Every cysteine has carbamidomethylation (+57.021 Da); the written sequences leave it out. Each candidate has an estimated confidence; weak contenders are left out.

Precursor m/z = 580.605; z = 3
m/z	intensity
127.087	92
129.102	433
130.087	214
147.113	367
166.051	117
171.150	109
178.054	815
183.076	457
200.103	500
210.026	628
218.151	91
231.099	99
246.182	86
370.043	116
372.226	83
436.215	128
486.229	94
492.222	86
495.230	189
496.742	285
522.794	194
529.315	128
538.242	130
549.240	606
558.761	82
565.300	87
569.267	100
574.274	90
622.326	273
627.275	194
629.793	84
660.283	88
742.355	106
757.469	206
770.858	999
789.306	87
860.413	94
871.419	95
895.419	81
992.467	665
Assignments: 147.113 y1 +K, 218.151 y2 +A, 565.300 y5 +PSY, 622.326 y6 +G, 895.419 y9 +GSE, 992.467 y10 +P, 496.742 y10^2, 629.793 y12^2 +HQ[Deamidated], 742.355 y14^2 +PQ, 770.858 y15^2 +G, 200.103 b2 +AQ, 495.230 b10^2, 129.102 y1-H2O, 130.087 y1-NH3, 183.076 b2-NH3, 486.229 b10-H2O^2, 492.222 int(PQHQ[Deamidated])
Sequence: AQGPQHQ[Deamidated]PGSEGPSYAK (80%); else AQGPQ[Deamidated]HQPGSEGPSYAK (15%)
These differ only in where the modification sits.
From protein: Mitochondrial import inner membrane translocase subunit TIM50 (Timm50, Q9D880)

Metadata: Sampled organism(s): Mus musculus. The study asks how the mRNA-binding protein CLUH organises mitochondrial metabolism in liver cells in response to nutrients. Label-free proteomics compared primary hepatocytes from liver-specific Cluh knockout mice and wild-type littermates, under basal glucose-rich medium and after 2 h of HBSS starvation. Sample details: material: primary hepatocytes; genotype: liver-specific Cluh knockout. The proteins were cleaved with trypsin. Instrument and fragmentation method: Q Exactive, HCD.